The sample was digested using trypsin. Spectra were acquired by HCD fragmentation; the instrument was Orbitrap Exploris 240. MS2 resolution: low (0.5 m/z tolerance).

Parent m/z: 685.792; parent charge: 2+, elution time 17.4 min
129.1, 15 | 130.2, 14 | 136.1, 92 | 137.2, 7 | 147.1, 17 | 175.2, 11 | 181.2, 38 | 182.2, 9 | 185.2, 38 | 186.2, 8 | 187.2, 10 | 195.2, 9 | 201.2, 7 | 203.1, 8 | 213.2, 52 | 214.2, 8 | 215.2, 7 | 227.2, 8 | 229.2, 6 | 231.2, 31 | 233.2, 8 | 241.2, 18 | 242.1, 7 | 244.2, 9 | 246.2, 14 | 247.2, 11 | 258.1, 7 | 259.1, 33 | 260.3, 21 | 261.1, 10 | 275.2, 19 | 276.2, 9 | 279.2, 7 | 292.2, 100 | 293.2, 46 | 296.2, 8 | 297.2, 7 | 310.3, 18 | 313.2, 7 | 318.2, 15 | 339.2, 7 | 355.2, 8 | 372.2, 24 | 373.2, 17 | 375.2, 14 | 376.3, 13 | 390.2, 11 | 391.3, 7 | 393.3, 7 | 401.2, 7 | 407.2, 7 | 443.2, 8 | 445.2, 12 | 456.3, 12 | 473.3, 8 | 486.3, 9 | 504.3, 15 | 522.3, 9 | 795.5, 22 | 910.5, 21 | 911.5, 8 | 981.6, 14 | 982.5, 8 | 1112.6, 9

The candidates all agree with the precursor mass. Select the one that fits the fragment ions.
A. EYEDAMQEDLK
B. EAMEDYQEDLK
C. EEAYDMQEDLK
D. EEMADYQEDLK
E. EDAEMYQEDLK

D, EEMADYQEDLK. How many b and y ions does each candidate match? 5 for A, 7 for B, 6 for C, 10 for D and 6 for E.

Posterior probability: 99%
Assignments:
* 136.1 = imm. Y
* 259.1 = b2
* 231.2 = a2
* 372.2 = b3-H2O
* 795.5 = y6
* 910.5 = y7
* 260.3 = y2
* 241.2 = b2-H2O
* 147.1 = y1
* 129.1 = y1-H2O
* 504.3 = y4
* 981.6 = y8
* 375.2 = y3
* 390.2 = b3
* 486.3 = y4-H2O
* 1112.6 = y9
* 443.2 = b4-H2O
* 982.5 = y8 isotope
* 911.5 = y7 isotope